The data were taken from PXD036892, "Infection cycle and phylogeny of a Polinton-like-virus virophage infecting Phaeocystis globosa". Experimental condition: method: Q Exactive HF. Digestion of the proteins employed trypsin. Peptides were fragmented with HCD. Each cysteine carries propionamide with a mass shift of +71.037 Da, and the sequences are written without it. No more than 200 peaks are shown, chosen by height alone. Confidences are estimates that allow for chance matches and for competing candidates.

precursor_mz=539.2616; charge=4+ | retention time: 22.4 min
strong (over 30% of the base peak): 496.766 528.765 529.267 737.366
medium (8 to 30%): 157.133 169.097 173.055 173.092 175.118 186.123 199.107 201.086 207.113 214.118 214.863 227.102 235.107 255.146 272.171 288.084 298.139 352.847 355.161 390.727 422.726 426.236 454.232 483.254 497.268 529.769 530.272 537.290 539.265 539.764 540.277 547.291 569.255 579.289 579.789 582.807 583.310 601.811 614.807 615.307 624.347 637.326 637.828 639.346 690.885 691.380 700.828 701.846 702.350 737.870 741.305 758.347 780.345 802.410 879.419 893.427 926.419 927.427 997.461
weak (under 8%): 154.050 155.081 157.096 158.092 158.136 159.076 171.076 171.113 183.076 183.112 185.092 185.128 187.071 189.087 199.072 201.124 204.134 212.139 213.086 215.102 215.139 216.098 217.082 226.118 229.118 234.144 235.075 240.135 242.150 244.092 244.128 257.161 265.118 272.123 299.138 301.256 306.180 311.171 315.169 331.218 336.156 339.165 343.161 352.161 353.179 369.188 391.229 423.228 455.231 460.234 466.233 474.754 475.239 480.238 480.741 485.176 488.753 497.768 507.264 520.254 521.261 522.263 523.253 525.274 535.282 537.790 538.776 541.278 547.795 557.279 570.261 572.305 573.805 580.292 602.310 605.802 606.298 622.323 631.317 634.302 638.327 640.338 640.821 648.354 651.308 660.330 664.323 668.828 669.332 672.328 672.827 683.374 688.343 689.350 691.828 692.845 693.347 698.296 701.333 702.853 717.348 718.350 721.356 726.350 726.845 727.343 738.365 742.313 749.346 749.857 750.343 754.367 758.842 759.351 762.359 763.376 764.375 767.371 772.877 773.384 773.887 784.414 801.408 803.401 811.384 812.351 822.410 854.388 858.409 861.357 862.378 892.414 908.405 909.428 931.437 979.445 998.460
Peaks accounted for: 175.118 y1; 272.171 y2; 520.254 y4; 688.343 y6; 422.726 y7++; 480.238 y8++; 528.765 y9++; 352.847 y9+++; 579.289 y10++; 614.807 y11++; 700.828 y13++; 426.236 b4; 754.367 b8; 926.419 b10; 997.461 b11; 158.092 y1-NH3; 255.146 y2-NH3; 624.347 y6-CH4SO; 390.727 y7-CH4SO++; 496.766 y9-CH4SO++; 547.291 y10-CH4SO++; 582.807 y11-CH4SO++; 605.802 y11-H2O++; 668.828 y13-CH4SO++; 691.828 y13-H2O++; 183.112 b2-NH3; 240.135 b5-H2O++; 908.405 b10-H2O; 979.445 b11-H2O; 539.265 precursor++++; 244.092 int. GDA; 298.139 int. PEA; 355.161 int. PEAG; 369.188 int. PDR; 353.179 y9+++ M+1; 391.229 y7-CH4SO++ M+1; 423.228 y7++ M+1; 480.741 y8++ M+1; 497.268 y9-CH4SO++ M+1; 497.768 y9-CH4SO++ M+2; 521.261 y4 M+1; 529.267 y9++ M+1; 529.769 y9++ M+2; 530.272 y9++ M+3; 547.795 y10-CH4SO++ M+1; 579.789 y10++ M+1; 580.292 y10++ M+2; 583.310 y11-CH4SO++ M+1; 606.298 y11-H2O++ M+1; 615.307 y11++ M+1; 669.332 y13-CH4SO++ M+1; 689.350 y6 M+1; 701.333 y13++ M+1; 927.427 b10 M+1; 998.460 b11 M+1
Leading candidate: AKPEAGAEGDATPDRPAM[Oxidation]TPR - confident
PTMs: oxidation on M18
Molecular formula: C88H144N28O33S
Monoisotopic mass: 2153.0171 Da
Error: +0.1 ppm
Matched intensity: 41%
Bond coverage: 11 of 20
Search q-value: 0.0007
Protein: FCP1 homology domain-containing protein (PANT1444_LOCUS11864, A0A7S0EQG2)
Residues: 30-50
Neutral mass: 2153.017 Da
Order not fixed by the main ion series: A1-E4, A5-E8, G9-D10, P16-A17, M18-T19